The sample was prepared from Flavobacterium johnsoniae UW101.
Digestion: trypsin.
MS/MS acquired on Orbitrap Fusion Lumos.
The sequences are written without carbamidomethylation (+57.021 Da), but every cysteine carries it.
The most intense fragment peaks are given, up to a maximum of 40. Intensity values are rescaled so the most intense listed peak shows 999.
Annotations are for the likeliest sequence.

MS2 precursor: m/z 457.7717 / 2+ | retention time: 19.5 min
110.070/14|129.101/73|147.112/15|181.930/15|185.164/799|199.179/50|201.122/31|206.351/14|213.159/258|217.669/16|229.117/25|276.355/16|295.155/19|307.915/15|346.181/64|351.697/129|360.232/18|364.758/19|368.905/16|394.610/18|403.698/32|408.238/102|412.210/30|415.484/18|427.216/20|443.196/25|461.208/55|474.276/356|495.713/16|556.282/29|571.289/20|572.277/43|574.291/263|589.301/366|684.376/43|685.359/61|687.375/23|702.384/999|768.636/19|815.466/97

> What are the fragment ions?
mz,ion
147.11,y1 +K
360.23,y3 +GR
474.28,y4 +N
589.30,y5 +D
295.16,y5^2
702.38,y6 +L
351.70,y6^2
815.47,y7 +I
408.24,y7^2
213.16,b2 +VI
129.10,y1-H2O
571.29,y5-H2O
572.28,y5-NH3
684.38,y6-H2O
685.36,y6-NH3
185.16,a2
201.12,LD-CO internal
229.12,LD internal
443.20,DNGR internal

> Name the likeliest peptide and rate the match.
1. VILDNGRK (confident)

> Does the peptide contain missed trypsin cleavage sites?
Yes, 1: after R7.

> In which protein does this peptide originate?
Malate synthase (Fjoh_1738, A5FJ45), residues 474 to 481.

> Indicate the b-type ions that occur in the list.
b2.